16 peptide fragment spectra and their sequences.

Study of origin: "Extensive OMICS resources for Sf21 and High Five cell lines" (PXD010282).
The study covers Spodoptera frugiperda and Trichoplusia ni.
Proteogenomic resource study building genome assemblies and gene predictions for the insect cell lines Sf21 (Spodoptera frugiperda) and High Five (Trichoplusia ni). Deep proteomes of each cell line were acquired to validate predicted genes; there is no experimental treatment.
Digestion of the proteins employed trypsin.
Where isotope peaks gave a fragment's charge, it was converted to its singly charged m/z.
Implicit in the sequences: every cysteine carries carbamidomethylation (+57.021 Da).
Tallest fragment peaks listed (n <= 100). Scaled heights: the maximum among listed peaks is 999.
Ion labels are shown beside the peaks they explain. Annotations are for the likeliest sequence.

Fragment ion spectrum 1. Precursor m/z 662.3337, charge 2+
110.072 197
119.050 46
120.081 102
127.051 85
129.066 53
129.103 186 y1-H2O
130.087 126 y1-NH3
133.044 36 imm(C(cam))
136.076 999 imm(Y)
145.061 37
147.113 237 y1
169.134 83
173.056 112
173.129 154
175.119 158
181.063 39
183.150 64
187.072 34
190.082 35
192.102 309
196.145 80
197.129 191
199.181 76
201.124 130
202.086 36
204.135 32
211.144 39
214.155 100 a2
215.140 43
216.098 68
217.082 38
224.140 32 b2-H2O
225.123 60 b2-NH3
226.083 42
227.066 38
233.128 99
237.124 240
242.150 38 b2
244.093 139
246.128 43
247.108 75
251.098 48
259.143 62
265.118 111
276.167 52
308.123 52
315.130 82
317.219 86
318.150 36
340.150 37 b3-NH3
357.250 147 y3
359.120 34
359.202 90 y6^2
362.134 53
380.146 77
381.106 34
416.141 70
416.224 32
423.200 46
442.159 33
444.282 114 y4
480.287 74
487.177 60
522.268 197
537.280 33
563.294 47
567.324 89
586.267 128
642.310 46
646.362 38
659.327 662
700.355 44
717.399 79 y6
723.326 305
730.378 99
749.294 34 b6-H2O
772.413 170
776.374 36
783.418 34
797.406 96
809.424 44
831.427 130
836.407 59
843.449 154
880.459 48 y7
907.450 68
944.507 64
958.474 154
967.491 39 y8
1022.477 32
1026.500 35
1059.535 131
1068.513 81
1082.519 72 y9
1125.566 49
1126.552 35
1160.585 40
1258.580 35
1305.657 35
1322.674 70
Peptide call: QLDSYCISPIK - secure
Elemental formula: C58H94N14O19S
Observed mass: 1322.653 Da

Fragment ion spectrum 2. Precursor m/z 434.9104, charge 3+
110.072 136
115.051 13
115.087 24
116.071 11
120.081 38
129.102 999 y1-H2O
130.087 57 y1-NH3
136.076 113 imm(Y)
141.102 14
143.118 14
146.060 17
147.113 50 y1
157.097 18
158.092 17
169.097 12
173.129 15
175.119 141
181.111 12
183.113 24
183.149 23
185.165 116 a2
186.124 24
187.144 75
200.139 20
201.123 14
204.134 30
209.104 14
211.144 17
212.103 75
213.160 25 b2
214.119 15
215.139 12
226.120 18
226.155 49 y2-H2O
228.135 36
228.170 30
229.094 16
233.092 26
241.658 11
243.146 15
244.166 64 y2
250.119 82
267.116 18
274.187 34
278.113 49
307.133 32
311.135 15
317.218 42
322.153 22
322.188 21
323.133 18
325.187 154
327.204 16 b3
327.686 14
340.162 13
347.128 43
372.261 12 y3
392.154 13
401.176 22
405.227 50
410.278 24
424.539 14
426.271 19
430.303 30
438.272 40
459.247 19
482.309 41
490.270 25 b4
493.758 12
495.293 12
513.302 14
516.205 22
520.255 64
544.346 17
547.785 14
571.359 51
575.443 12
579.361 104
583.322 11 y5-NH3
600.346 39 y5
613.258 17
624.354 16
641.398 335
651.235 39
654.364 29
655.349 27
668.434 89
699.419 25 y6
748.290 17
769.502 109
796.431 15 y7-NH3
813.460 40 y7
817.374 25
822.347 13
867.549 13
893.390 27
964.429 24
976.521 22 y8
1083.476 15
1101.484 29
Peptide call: VLNYNVNNKPK - probable
Elemental formula: C58H95N17O17
From protein: Bis(5'-nucleosyl)-tetraphosphatase [asymmetrical] (LOC118265946, A0A2H1WF52)
Observed mass: 1301.709 Da

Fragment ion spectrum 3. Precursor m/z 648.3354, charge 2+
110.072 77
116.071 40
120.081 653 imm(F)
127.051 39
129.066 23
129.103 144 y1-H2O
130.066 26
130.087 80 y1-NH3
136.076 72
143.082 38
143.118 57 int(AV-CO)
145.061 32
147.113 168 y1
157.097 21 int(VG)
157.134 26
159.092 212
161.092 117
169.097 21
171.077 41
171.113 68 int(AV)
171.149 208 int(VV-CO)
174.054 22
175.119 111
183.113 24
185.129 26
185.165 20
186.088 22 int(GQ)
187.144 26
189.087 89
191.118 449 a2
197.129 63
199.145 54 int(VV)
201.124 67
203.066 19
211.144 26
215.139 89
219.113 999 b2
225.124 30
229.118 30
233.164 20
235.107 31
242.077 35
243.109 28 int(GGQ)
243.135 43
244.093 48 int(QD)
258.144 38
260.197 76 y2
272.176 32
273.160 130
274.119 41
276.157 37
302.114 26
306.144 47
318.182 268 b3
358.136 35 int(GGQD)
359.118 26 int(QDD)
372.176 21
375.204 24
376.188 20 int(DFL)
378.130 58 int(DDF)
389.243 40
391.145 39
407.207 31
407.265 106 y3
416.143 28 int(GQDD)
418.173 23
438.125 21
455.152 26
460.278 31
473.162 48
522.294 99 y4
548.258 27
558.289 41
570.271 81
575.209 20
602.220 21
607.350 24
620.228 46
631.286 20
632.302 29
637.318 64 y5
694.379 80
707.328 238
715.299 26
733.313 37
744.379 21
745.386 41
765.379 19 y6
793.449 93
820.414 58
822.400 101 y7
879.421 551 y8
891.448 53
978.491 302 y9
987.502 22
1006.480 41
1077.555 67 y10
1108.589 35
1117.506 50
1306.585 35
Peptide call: FAVVGGQDDFLK - secure
Elemental formula: C60H90N14O18
From protein: Pentatricopeptide repeat-containing protein 1, mitochondrial (LOC118272765, A0A9R0D9G4)
Observed mass: 1294.656 Da

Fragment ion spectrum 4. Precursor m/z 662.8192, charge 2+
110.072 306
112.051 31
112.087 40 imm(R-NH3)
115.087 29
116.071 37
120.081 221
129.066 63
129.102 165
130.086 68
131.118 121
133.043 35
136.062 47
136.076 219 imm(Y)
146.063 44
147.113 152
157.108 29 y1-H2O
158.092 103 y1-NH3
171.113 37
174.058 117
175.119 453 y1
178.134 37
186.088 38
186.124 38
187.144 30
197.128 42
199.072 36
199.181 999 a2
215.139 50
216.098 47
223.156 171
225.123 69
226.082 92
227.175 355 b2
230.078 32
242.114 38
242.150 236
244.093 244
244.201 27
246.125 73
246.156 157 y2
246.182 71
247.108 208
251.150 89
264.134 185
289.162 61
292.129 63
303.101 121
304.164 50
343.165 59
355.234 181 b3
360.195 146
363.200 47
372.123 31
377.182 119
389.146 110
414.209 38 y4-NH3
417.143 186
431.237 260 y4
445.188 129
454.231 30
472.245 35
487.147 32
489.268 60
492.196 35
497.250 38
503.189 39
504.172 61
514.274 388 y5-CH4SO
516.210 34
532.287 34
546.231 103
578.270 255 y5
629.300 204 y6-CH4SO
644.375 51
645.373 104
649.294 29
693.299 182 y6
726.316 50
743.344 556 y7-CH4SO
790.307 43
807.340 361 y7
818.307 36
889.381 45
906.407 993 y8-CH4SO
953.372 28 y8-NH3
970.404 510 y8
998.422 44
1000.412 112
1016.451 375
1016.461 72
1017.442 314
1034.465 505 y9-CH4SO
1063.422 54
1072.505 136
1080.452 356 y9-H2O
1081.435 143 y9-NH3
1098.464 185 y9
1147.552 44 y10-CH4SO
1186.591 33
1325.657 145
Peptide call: LLQYNDM(+15.99)ANAR - secure
Elemental formula: C55H89N17O19S
Observed mass: 1323.624 Da

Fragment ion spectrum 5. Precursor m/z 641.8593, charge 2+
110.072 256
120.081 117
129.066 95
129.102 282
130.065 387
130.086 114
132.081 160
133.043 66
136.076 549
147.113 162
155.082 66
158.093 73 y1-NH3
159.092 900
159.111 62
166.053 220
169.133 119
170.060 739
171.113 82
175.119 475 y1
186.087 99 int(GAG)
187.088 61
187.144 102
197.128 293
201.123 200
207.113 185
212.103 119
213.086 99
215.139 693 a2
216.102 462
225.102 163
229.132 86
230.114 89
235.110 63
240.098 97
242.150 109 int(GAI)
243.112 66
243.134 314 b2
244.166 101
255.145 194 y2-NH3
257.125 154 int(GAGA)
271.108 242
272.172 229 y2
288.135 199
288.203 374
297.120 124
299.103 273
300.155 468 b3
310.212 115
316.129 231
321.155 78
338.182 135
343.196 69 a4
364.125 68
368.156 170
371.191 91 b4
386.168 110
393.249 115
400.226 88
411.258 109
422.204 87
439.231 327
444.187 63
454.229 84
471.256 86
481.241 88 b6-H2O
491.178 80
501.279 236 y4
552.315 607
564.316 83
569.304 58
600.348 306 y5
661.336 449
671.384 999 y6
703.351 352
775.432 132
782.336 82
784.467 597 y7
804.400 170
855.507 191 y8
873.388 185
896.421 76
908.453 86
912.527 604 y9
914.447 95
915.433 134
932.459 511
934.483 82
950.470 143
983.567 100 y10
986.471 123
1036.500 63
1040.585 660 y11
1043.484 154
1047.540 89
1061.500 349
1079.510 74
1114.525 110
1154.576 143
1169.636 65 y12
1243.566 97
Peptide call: LEGAGAIAVTQPR - secure
Elemental formula: C55H95N17O18
Observed mass: 1281.704 Da

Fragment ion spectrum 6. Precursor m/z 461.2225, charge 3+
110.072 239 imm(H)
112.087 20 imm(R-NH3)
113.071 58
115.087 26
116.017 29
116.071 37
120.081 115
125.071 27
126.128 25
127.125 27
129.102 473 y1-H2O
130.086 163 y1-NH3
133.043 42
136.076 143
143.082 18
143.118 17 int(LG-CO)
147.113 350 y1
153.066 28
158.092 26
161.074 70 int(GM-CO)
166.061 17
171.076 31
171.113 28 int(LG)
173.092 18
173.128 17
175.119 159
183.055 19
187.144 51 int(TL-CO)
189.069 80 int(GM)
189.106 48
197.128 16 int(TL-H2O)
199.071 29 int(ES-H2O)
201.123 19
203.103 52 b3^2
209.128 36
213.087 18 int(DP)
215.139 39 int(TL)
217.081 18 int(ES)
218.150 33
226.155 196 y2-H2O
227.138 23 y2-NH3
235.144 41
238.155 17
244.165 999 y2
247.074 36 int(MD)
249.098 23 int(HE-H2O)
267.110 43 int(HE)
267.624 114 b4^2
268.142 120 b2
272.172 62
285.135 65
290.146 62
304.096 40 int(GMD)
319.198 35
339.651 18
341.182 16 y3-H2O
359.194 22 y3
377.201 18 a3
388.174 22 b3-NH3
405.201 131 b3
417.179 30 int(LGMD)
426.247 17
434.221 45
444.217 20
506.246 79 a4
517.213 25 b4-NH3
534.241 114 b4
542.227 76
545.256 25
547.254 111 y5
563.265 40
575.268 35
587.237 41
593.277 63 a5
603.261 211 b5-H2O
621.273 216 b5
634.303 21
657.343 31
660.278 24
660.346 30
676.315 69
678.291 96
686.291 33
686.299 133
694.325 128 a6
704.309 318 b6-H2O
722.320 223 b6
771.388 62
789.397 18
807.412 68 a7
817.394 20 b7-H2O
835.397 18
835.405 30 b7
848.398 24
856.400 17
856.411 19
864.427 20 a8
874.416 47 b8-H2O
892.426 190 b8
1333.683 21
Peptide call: (-17.03)-QRHESTLGMDPK - secure
Elemental formula: C57H92N18O20S
Observed mass: 1380.646 Da

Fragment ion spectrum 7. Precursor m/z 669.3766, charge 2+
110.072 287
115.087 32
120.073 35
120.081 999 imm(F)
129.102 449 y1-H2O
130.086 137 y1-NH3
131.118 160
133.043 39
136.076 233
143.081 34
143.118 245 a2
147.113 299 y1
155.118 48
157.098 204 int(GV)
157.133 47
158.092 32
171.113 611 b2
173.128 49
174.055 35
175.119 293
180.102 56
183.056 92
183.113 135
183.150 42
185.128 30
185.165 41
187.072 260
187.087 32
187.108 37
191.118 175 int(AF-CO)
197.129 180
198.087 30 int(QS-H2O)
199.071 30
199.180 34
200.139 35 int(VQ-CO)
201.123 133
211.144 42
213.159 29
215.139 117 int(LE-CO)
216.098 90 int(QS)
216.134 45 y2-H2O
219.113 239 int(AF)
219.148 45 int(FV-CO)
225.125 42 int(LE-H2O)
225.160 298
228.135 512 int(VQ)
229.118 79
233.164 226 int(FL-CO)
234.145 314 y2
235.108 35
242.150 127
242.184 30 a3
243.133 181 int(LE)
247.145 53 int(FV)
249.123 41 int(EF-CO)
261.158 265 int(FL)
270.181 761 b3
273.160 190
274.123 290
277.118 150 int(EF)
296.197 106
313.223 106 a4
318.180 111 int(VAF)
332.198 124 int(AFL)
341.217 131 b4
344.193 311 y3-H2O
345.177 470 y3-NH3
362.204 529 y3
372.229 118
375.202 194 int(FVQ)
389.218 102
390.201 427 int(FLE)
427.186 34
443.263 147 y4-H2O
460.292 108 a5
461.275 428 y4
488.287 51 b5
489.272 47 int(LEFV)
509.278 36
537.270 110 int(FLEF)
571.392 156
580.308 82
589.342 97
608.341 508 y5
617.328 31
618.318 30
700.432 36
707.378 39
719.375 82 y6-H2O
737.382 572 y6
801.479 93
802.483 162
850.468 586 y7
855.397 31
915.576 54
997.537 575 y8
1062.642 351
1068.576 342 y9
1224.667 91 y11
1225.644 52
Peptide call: LGVAFLEFVQSK - secure
Elemental formula: C64H100N14O17
Observed mass: 1336.739 Da

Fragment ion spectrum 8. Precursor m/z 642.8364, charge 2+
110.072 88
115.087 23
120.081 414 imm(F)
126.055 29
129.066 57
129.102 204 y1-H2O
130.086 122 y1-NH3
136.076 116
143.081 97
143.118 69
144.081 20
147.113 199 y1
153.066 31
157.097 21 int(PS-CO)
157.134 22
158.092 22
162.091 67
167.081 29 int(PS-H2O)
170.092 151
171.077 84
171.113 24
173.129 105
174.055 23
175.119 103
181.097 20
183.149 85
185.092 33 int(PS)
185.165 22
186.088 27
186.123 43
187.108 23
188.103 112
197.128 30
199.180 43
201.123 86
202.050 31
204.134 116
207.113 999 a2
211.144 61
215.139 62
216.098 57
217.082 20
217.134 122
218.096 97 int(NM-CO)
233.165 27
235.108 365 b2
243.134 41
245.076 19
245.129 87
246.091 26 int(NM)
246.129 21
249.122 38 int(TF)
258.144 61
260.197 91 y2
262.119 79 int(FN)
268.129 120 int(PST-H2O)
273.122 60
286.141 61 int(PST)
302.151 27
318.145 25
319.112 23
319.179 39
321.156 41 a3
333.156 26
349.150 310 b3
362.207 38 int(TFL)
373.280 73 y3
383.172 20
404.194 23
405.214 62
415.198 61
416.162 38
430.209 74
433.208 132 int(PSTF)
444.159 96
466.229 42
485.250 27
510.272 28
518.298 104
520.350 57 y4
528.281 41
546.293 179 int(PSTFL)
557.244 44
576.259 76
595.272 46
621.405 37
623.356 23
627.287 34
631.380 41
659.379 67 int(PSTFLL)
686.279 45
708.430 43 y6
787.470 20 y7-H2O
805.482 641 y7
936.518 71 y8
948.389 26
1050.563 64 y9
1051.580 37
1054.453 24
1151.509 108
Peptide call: SFNMPSTFLLK - secure
Elemental formula: C60H93N13O16S
Observed mass: 1283.658 Da

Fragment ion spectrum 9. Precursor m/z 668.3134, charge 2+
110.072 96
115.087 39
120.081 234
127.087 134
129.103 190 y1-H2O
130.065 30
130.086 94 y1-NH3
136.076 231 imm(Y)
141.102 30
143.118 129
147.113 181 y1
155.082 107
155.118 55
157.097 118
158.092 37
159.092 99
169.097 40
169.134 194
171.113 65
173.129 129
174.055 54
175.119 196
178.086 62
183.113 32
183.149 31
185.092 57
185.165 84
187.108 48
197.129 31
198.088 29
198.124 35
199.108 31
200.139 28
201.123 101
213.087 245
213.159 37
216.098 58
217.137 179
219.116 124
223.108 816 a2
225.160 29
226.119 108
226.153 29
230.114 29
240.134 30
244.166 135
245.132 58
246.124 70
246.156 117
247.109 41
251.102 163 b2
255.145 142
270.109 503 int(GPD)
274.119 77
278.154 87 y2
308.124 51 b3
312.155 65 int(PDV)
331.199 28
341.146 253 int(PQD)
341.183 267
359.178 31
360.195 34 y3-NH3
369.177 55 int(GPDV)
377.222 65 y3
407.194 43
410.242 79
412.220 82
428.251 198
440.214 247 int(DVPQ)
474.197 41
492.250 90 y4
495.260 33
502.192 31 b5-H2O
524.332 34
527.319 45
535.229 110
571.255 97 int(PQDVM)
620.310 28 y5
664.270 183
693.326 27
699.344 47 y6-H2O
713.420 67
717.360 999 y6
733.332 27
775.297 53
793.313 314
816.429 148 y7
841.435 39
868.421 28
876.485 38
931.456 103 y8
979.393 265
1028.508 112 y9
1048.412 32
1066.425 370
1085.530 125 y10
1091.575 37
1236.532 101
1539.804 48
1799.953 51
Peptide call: SYGPDVPQDVMK - secure
Elemental formula: C58H90N14O20S
Observed mass: 1334.612 Da

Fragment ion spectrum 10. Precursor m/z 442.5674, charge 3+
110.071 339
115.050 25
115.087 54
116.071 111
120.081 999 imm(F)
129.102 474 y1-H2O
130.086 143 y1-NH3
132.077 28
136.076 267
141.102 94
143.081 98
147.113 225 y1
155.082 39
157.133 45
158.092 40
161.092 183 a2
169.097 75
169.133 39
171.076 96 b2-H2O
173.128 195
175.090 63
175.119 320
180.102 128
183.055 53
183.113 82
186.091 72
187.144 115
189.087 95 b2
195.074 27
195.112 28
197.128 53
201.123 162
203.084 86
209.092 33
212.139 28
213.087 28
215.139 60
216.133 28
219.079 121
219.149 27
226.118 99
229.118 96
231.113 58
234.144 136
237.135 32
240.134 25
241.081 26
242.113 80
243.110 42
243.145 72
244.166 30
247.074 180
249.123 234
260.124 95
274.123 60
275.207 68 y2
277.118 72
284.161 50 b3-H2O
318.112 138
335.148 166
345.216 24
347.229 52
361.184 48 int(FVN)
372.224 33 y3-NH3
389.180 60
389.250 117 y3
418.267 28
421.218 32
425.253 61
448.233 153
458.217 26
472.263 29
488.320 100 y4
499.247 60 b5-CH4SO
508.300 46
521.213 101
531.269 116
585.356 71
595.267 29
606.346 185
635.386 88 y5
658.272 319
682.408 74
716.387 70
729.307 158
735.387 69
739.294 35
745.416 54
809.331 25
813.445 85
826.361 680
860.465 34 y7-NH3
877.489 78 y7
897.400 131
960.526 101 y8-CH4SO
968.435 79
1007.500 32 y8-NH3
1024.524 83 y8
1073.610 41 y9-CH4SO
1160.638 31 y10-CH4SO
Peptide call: TSLM(+15.99)NQFVNKK - secure
Elemental formula: C57H96N16O18S
Observed mass: 1324.680 Da

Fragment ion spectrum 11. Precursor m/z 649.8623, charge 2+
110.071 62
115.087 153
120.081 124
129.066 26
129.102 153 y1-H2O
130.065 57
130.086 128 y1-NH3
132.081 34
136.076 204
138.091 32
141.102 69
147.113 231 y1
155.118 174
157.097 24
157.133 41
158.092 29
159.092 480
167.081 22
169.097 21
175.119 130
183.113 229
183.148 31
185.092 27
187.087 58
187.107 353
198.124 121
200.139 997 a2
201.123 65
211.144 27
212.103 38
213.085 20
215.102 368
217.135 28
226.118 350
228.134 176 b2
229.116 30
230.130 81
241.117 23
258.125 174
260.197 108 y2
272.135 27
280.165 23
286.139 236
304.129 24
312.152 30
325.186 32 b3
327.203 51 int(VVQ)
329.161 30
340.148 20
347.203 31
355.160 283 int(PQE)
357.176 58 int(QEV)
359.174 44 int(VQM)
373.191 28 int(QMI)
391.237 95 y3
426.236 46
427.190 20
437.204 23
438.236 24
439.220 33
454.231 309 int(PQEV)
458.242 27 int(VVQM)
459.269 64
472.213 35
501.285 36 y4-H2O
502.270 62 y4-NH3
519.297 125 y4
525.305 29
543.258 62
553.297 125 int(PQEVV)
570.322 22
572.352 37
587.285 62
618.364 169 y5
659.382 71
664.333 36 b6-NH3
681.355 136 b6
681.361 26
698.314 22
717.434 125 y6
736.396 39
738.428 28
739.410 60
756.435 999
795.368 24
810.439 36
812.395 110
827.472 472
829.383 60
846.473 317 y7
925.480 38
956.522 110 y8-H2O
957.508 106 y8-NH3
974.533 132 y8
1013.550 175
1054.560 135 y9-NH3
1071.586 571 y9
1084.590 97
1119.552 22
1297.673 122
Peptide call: NLPQEVVQMIK - secure
Elemental formula: C57H99N15O17S
Observed mass: 1297.710 Da

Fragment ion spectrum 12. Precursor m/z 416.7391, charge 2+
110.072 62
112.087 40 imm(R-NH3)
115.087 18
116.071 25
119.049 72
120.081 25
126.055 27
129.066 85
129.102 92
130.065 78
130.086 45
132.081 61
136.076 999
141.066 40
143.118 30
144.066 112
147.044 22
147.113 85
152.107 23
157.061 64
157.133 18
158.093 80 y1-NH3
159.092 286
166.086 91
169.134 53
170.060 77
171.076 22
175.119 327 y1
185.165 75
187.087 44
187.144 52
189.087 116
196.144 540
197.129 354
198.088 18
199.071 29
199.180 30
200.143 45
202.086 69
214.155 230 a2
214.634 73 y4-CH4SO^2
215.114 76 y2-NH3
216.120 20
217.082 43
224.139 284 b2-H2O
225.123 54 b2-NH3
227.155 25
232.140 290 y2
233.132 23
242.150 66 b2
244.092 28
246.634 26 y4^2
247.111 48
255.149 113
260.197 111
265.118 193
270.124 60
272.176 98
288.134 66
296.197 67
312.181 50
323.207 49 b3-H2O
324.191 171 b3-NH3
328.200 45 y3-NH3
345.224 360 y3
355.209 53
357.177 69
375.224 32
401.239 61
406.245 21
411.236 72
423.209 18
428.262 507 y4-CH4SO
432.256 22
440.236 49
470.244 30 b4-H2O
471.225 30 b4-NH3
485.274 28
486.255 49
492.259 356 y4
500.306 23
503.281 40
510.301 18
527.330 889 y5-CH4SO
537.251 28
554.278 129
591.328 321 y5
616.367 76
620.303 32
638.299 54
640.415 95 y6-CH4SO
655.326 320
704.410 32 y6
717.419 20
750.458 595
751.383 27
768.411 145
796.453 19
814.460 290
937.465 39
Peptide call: QLVM(+15.99)IGR - secure
Elemental formula: C35H65N11O10S
Observed mass: 831.464 Da

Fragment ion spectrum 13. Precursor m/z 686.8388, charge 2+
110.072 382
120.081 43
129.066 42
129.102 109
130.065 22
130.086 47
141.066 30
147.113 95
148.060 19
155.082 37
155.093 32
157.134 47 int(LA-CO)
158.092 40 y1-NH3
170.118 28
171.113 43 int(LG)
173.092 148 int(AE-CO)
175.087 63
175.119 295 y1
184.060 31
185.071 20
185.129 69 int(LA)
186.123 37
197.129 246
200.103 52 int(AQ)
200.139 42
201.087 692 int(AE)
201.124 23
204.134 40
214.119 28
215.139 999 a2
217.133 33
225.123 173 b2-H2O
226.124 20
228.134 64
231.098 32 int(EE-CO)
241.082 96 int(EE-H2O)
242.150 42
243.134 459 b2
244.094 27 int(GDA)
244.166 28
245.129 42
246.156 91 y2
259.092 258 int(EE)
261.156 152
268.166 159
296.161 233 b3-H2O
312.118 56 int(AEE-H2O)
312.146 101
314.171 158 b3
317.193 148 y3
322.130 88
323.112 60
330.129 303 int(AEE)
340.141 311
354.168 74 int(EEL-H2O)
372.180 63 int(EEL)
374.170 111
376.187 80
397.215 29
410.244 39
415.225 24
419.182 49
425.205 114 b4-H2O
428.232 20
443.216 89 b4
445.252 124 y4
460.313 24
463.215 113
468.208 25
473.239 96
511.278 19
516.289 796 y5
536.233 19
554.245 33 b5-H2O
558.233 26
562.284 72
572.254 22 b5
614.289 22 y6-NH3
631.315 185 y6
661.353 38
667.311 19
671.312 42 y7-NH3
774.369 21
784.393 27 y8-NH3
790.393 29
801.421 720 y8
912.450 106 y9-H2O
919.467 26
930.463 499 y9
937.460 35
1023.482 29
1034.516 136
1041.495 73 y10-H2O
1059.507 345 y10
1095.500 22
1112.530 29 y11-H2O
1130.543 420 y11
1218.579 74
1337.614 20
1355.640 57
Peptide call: ELAEELGDAQAAR - secure
Elemental formula: C56H93N17O23
Observed mass: 1371.663 Da

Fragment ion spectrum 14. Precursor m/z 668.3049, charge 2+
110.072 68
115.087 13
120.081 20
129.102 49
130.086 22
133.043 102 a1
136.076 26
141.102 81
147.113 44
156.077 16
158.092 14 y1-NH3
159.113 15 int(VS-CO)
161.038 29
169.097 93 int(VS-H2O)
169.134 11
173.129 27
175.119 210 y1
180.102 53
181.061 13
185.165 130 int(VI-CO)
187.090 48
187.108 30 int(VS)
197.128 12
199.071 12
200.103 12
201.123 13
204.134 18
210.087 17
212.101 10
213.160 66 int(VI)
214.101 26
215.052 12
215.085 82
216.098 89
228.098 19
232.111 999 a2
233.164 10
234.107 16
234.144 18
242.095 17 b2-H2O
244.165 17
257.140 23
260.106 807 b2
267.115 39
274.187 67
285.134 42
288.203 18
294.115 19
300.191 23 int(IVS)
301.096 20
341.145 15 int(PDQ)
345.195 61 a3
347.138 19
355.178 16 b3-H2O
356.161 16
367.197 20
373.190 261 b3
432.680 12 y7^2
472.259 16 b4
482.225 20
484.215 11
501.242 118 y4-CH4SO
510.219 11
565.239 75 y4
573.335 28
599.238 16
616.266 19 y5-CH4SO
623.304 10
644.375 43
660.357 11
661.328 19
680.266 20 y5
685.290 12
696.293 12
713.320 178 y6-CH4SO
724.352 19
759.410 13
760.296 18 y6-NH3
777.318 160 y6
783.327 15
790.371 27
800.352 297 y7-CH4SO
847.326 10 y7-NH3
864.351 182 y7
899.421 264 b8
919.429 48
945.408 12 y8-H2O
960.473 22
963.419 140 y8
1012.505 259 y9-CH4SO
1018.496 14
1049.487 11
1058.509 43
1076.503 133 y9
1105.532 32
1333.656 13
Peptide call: CVIVSPDQM(+15.99)DR - secure
Elemental formula: C53H90N16O20S2
Observed mass: 1334.595 Da

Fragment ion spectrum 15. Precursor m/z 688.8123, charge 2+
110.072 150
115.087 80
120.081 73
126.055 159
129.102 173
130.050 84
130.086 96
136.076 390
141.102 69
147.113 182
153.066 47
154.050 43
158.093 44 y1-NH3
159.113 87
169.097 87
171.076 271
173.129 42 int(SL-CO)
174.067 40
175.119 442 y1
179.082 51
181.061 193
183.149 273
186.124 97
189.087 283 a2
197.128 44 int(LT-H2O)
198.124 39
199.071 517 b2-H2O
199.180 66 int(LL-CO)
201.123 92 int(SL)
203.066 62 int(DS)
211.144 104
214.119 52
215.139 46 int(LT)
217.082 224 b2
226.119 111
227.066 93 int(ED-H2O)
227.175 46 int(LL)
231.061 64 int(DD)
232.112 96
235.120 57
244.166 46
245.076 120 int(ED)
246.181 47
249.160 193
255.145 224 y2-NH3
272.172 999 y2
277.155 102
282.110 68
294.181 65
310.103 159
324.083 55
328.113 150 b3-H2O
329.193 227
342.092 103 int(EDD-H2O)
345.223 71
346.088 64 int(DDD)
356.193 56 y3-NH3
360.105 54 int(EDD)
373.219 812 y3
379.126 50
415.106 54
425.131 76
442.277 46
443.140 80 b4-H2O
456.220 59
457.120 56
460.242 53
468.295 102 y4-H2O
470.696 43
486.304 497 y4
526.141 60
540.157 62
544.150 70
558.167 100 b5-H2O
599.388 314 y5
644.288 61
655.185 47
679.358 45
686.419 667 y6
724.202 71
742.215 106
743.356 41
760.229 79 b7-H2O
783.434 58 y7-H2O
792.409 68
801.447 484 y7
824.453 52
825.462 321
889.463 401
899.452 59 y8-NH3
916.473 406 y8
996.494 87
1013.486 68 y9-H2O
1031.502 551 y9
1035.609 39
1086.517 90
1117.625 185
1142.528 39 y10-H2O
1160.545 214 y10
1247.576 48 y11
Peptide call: ESEDDDSLLTPR - secure
Elemental formula: C55H89N15O26
From protein: Uncharacterized protein LOC118281166 (LOC118281166, A0A9R0E043)
Observed mass: 1375.610 Da

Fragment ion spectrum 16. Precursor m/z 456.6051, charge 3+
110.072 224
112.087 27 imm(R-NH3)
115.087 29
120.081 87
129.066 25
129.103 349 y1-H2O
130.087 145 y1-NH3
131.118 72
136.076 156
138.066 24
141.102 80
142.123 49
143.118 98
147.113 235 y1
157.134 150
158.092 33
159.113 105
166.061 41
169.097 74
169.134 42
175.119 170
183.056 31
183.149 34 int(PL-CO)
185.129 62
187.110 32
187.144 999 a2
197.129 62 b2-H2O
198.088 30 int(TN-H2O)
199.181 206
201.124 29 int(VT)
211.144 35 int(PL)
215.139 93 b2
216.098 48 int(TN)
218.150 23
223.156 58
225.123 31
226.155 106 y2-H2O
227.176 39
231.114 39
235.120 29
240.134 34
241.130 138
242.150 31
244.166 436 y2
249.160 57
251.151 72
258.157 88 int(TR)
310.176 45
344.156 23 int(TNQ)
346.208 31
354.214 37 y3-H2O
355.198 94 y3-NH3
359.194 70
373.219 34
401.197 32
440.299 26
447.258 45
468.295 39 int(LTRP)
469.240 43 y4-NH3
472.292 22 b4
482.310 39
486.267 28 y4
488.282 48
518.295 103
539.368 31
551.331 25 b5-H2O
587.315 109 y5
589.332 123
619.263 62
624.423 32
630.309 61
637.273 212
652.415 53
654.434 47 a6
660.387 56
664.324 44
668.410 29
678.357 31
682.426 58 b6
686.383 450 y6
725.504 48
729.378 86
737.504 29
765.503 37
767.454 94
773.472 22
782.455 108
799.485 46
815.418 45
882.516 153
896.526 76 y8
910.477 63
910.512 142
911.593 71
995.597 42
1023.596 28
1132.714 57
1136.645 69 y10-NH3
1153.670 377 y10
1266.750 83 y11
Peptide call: TLTRPLVTNQPK - secure
Elemental formula: C60H106N18O18
Observed mass: 1366.793 Da